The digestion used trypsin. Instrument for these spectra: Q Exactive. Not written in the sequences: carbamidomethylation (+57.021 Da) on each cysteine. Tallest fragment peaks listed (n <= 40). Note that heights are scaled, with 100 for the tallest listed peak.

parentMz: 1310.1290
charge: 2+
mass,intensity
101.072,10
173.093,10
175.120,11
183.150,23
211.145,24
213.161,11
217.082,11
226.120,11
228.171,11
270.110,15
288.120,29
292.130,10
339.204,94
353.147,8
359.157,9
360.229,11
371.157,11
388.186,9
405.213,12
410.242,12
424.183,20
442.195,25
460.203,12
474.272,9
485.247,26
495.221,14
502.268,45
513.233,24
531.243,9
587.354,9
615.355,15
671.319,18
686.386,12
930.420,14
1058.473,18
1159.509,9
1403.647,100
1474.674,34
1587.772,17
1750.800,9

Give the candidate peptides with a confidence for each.
#1 TASEAAPLQYLAPFTGACVGEYFR: secure

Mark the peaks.
| m/z | ion |
|---|---|
| 101.07 | imm. Q |
| 173.09 | b2 |
| 175.12 | y1 |
| 183.15 | PL-CO internal |
| 211.15 | PL internal |
| 217.08 | SE internal |
| 270.11 | ASE-H2O internal |
| 288.12 | ASE internal |
| 292.13 | QY internal |
| 339.20 | PLQ internal |
| 359.16 | ASEA internal |
| 371.16 | b4-H2O |
| 405.21 | LQY internal |
| 410.24 | APLQ internal |
| 442.20 | b5-H2O |
| 460.20 | b5 |
| 485.25 | y3 |
| 502.27 | PLQY internal |
| 513.23 | b6-H2O |
| 531.24 | b6 |
| 615.36 | PLQYL internal |
| 671.32 | y5 |
| 686.39 | PLQYLA internal |
| 930.42 | y7 |
| 1058.47 | y9 |
| 1159.51 | y10 |
| 1403.65 | y12 |
| 1474.67 | y13 |
| 1587.77 | y14 |

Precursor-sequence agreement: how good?
Error in ppm: -1.6 (calculated m/z 1310.1310).

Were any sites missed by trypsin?
Count: 0.

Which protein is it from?
ATP synthase subunit alpha, mitochondrial (atp-1, P37211), residues 276 to 299.